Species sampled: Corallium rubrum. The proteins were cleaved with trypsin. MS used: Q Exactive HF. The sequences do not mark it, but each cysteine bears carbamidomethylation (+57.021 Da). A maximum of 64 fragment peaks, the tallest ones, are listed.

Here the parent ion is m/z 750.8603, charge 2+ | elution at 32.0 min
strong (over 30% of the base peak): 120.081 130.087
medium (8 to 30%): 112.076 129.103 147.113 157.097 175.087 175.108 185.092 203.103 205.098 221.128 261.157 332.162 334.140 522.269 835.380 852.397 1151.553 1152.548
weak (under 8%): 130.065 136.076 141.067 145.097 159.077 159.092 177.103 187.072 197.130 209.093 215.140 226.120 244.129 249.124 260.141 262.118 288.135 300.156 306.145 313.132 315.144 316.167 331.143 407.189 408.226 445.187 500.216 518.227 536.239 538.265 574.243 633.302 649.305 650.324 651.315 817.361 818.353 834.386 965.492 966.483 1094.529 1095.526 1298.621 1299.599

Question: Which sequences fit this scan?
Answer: TTFGEIW(ox)QNFNK, 90%

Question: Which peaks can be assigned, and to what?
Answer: 120.08 imm(F), 130.09 y1-NH3, 175.11 a2, 185.09 b2-H2O, 129.10 y1-H2O, 334.14 internal-FGE, 203.10 b2, 205.10 internal-FG, 852.40 y6, 261.16 y2, 1152.55 y9 iso1, 522.27 y4, 1151.55 y9, 332.16 b3-H2O, 147.11 y1, 221.13 internal-TF-CO, 835.38 y6-NH3, 187.07 internal-GE, 965.49 y7, 408.23 y3, 159.08 internal-GE-CO, 633.30 y5-NH3, 1298.62 y10, 244.13 y2-NH3, 306.15 internal-TFG, 650.32 y5, 177.10 internal-FG-CO, 159.09 imm(W), 518.23 b5-H2O, 249.12 internal-TF, 331.14 internal-W(ox)Q, 536.24 b5, 300.16 internal-GEI, 262.12 internal-NF, 407.19 b4, 288.14 internal-TFG-H2O, 316.17 internal-IW(ox), 1094.53 y8, 445.19 internal-W(ox)QN

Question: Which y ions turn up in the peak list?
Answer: y1, y2, y3, y4, y5, y6, y7, y8, y9 and y10.

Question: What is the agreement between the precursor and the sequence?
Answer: Compared with the calculated m/z (750.8595), the error amounts to +1.0 ppm.

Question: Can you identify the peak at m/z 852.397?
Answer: m/z 852.397 is labelled y6, which refers to the last 6 residues (WQNFNK), charge 1+.

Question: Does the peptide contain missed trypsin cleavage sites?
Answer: Count: 0.